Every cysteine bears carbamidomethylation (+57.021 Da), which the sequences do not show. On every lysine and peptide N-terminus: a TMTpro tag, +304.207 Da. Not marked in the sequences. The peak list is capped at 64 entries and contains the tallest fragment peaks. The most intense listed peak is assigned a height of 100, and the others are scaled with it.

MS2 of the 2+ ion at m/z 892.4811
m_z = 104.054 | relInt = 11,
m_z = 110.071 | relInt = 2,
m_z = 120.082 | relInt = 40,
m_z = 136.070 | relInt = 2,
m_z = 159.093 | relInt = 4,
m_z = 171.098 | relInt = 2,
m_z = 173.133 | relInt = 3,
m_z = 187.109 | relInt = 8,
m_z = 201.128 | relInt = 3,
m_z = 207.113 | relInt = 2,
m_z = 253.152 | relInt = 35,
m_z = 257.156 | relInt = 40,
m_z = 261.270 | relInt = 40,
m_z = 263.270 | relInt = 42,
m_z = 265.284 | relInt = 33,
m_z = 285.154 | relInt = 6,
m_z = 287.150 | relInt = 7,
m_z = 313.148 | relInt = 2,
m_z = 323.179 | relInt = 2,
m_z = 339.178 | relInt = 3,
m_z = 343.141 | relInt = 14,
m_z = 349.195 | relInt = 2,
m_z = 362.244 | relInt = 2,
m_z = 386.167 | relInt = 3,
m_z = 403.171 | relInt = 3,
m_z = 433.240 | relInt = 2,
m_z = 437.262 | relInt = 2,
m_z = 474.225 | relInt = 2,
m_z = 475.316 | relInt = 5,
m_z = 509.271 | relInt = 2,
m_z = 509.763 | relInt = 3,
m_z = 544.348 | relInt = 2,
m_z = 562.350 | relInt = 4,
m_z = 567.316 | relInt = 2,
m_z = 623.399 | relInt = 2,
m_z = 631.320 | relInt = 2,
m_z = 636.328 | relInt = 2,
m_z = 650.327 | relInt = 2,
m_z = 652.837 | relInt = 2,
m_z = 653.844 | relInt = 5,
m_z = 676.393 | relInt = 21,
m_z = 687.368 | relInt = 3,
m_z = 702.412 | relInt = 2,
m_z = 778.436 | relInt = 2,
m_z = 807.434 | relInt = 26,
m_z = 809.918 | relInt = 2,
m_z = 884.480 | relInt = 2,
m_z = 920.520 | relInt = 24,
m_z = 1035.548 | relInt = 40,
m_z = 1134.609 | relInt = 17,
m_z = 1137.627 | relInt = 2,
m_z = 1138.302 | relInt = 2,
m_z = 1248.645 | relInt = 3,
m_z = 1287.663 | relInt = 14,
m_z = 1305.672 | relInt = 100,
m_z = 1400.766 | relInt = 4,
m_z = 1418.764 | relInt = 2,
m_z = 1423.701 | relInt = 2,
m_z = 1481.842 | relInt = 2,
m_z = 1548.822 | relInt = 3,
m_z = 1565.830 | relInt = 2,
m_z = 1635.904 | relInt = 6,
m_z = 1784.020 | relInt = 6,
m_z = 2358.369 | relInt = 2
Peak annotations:
ion	m/z
b2 +GI	475.316
b3 +S	562.350
b4 +N	676.393
b5 +M	807.434
b6 +L	920.520
b7 +D	1035.548
b8 +V	1134.609
b9 +N	1248.645
b10 +G	1305.672
b11 +L	1418.764
b12 +F	1565.830
b3-H2O	544.348
b10-H2O	1287.663
b11-H2O	1400.766
b12-NH3	1548.822
internal NGL	285.154
internal DVNG	386.167
imm. M	104.054
imm. F	120.082
Rank 1: GISNMLDVNGLFSL
Estimated probability: 99%
Other contenders: none in contention
Modified residues: only the fixed ones; Monoisotopic mass: 1782.9511 Da; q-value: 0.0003; From protein: Ras suppressor protein 1 (Rsu1, G3HN65); Protein positions: 26-39; Precursor neutral mass: 1782.948 Da; Peptide ends: one end was not made by the enzyme; Order not shown by the fragments: G1-I2, S13-L14

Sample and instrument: Organism of origin: Cricetulus griseus. Recorded for this sample: run type: fraction series; strain: CHO-K1 GS; material: cells; extract: tryptic peptides, high pH reversed-phase fraction; fraction: fraction 1. Proteolysis was carried out with trypsin. Spectrometer: timsTOF Pro.